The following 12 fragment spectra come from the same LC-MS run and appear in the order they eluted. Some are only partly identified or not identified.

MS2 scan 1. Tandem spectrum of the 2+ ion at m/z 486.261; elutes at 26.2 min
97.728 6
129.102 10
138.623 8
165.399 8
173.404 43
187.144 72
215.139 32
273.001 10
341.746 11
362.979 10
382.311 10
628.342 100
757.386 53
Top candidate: TLEPDQIR
Confidence: highly likely, 90%
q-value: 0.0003; Protein match: N-glycosyltransferase (FEAC_09540, A0A0D8FY92); Position in protein: 738-745; Order not fixed by the main ion series: T1-L2, P4-R8
Marked peaks: 187.144 [a2]; 215.139 [b2]; 628.342 [y5]; 757.386 [y6]

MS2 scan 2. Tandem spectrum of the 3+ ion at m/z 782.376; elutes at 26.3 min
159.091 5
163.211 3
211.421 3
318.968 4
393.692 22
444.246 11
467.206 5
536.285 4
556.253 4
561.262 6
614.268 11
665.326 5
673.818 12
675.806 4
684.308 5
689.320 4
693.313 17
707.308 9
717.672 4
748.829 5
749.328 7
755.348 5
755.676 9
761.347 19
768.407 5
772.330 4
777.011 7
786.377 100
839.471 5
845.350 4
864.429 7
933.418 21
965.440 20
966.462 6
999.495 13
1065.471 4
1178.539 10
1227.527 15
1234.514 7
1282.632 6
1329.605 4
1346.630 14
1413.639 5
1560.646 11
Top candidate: KSEVPVQAC(+57.02)PANVEQM(+15.99)GLDEK
Confidence: highly likely, 90%
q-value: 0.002; Protein match: DsrE/DsrF-like family protein (FEAC_21730, A0A0D8FUZ8); Position in protein: 64-84; Order not fixed by the main ion series: K1-V4, P5-A8, P10-A11, N12-K21
Marked peaks: 444.246 [b4]; 556.253 [internal PVQAC(+57.02)]; 673.818 [y12²⁺]; 839.471 [b8]; 999.495 [b9]; 1178.539 [y10]; 1282.632 [y12-CH4SO]; 1329.605 [y12-NH3]; 1346.630 [y12]
Looks chimeric with: IGEVHEGAATM(+15.99)DWM(+15.99)PQEQER/3 at m/z 782.68, with 536.285 [b5]; 561.262 [y4]; 665.326 [b6]; 689.320 [y5]; 786.377 [y6]; 864.429 [b9]; 933.418 [y7]; 1227.527 [b12]; 1234.514 [y9]; 1560.646 [b14]

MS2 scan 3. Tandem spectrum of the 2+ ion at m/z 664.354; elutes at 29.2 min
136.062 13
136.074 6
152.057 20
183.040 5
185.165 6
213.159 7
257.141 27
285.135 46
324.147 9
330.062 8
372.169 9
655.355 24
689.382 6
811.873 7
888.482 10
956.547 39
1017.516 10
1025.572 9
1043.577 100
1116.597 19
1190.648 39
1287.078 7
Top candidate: HFSPTEIEIVR
Confidence: highly likely, 90%
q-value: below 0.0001; Protein match: MerR family regulatory protein (FEAC_03430, A0A0D8FXU3); Position in protein: 139-149; Order not fixed by the main ion series: P4-R11
Marked peaks: 257.141 [a2]; 285.135 [b2]; 372.169 [b3]; 655.355 [parent-H2O²⁺]; 956.547 [y8]; 1025.572 [y9-H2O]; 1043.577 [y9]; 1190.648 [y10]

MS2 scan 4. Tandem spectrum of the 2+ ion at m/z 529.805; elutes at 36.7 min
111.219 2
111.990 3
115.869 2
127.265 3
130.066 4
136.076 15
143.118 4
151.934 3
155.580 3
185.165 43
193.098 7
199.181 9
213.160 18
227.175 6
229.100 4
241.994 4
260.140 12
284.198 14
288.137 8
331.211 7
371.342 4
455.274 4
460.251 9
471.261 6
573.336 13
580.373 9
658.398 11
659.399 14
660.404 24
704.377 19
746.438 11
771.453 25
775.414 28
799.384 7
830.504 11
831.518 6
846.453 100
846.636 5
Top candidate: VIAAMLEVGR
Confidence: almost certain, 99%
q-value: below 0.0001; Protein match: Serine--tRNA ligase (serS, A0A0D8FR43); Position in protein: 403-412; Order not fixed by the main ion series: V1-I2, V8-R10
Marked peaks: 185.165 [a2]; 213.160 [b2]; 284.198 [b3]; 331.211 [y3]; 460.251 [y4]; 471.261 [y9-H2O²⁺]; 573.336 [y5]; 704.377 [y6]; 775.414 [y7]; 846.453 [y8]

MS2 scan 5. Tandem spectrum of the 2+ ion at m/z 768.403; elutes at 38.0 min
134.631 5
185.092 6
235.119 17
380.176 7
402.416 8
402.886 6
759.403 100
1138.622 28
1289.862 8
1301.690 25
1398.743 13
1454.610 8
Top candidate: HPYTFSLFASIPR
Confidence: highly likely, 90%
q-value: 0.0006; Protein match: Glutathione import ATP-binding protein GsiA (gsiA1, A0A0D8FYT6); Position in protein: 248-260; Order not fixed by the main ion series: T4-R13
Marked peaks: 235.119 [b2]; 380.176 [b3-H2O]; 759.403 [parent-H2O²⁺]; 1138.622 [y10]; 1301.690 [y11]; 1398.743 [y12]

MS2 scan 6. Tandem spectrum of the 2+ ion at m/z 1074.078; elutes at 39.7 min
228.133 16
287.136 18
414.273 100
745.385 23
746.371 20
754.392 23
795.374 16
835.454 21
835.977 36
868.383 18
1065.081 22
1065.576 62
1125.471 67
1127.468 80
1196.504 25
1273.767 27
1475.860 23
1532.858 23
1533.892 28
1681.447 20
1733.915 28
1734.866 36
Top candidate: NLSYHGTTFGALSLTGLPGIK
Confidence: highly likely, 90%
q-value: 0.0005; Protein match: L-lysine--8-amino-7-oxononanoate transaminase (bioK1, A0A0D8FYE0); Position in protein: 145-165; Order not fixed by the main ion series: N1-L2, S3-Y4, F9-L17, P18-K21
Marked peaks: 228.133 [b2]; 414.273 [y4]; 835.454 [y17²⁺]; 1065.081 [parent-H2O²⁺]; 1065.576 [parent-NH3²⁺]; 1273.767 [y13]; 1475.860 [y15]; 1532.858 [y16]; 1733.915 [b17]

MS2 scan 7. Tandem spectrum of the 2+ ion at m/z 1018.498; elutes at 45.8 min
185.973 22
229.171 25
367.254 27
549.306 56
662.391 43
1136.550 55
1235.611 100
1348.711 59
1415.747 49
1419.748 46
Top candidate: ADMDALALVEETDLPFASK
Confidence: highly likely, 90%
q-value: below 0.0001; Protein match: Putative hydrolase YxeP (yxeP, A0A0D8FXT0); Position in protein: 81-99; Order not fixed by the main ion series: A1-L6, E10-D13, P15-K19
Marked peaks: 549.306 [y5]; 662.391 [y6]; 1136.550 [y10]; 1235.611 [y11]; 1348.711 [y12]; 1419.748 [y13]

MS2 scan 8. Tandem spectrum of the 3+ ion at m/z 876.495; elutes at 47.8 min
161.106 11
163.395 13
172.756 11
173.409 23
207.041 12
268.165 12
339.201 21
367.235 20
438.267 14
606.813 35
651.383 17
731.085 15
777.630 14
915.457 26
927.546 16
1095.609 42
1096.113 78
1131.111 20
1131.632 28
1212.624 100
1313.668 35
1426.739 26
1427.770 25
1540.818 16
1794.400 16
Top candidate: GPIVAPQLQAIILTPLSPHMLFDR
Confidence: highly likely, 90%
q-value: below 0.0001; Protein match: NAD kinase (nadK, A0A0D8FXN1); Position in protein: 192-215; Order not fixed by the main ion series: G1-I3, P6-I12, P15-S17, P18-R24
Marked peaks: 268.165 [b3]; 339.201 [internal PQL]; 367.235 [b4]; 438.267 [b5]; 606.813 [y10²⁺]; 651.383 [internal PQLQAI]; 915.457 [y7]; 1095.609 [y19²⁺]; 1096.113 [y19²⁺ M+1]; 1131.111 [y20²⁺]; 1212.624 [y10]; 1313.668 [y11]; 1426.739 [y12]

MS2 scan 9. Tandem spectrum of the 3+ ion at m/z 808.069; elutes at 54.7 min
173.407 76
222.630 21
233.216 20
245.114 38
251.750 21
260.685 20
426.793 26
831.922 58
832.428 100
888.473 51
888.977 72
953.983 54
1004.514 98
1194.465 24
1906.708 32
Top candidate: DDALTMIGELDAVLTDGFVDRR
Confidence: about even, 60%
Marked peaks: 831.922 [y15²⁺]; 832.428 [y15²⁺ M+1]; 888.473 [y16²⁺]; 888.977 [y16²⁺ M+1]; 953.983 [y17²⁺]; 1004.514 [y18²⁺]

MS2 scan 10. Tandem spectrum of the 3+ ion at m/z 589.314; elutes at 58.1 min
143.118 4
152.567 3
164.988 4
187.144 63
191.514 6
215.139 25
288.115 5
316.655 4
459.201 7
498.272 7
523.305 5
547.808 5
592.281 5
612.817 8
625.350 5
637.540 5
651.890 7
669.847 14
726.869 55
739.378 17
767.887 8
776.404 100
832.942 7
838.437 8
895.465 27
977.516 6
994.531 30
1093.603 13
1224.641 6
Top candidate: TLVNNMVVGVSEGYRK
Confidence: almost certain, 99%
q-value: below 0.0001; Protein match: Large ribosomal subunit protein uL6 (rplF, A0A0D8FYR3); Position in protein: 70-85; Order not fixed by the main ion series: S11-E12, G13-K16
Marked peaks: 187.144 [a2]; 215.139 [b2]; 459.201 [internal VNNM]; 523.305 [y4]; 612.817 [y11²⁺]; 669.847 [y12²⁺]; 726.869 [y13²⁺]; 739.378 [y6]; 767.887 [y14-NH3²⁺]; 776.404 [y14²⁺]; 832.942 [y15²⁺]; 838.437 [y7]; 895.465 [y8]; 977.516 [y9-NH3]; 994.531 [y9]; 1093.603 [y10]; 1224.641 [y11]

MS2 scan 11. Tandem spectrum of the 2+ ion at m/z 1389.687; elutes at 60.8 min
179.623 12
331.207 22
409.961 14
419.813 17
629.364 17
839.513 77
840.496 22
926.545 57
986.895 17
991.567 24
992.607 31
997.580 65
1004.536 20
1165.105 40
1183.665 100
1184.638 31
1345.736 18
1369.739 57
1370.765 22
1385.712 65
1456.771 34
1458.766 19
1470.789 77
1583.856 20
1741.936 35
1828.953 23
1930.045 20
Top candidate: SSSTSPSGSATSGTITWWASPIAQVGVR
Confidence: highly likely, 90%
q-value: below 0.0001; Protein match: Putative ABC transporter-binding protein (FEAC_27220, A0A0D8FQH5); Position in protein: 38-65; Order not fixed by the main ion series: S1-S5, P6-A10, G13-T14, P21-I22, A23-V25, G26-R28
Marked peaks: 331.207 [y3]; 629.364 [y6]; 839.513 [y8]; 926.545 [y9]; 997.580 [y10]; 1165.105 [y23²⁺]; 1183.665 [y11]; 1369.739 [y12]; 1470.789 [y13]; 1583.856 [y14]; 1741.936 [y16]; 1828.953 [y17]; 1930.045 [y18]

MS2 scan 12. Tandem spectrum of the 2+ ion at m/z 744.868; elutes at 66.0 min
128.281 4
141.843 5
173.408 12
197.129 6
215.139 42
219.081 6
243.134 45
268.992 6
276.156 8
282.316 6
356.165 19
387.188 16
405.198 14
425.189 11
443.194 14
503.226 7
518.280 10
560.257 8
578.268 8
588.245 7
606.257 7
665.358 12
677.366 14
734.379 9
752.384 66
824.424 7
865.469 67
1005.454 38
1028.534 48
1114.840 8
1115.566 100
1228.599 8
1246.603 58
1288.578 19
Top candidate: ELMSYLSFLEEK
Confidence: almost certain, 99%
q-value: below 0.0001; Protein match: Adenylosuccinate synthetase (purA, A0A0D8FY96); Position in protein: 393-404; Order not fixed by the main ion series: E1-L2, E11-K12
Marked peaks: 215.139 [a2]; 219.081 [internal MS]; 243.134 [b2]; 276.156 [y2]; 356.165 [b3-H2O]; 387.188 [y3-H2O]; 405.198 [y3]; 443.194 [b4-H2O]; 518.280 [y4]; 606.257 [b5-H2O]; 665.358 [y5]; 734.379 [y6-H2O]; 752.384 [y6]; 865.469 [y7]; 1028.534 [y8]; 1115.566 [y9]; 1228.599 [y10-H2O]; 1246.603 [y10]

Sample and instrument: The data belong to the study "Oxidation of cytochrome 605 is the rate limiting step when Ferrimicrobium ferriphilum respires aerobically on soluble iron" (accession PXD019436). This one is from Ferrimicrobium acidiphilum DSM 19497. The sample: strain: DSM 19497; material: cells. The protease used was trypsin. Fragmentation was carried out by HCD, with Orbitrap Fusion as the instrument.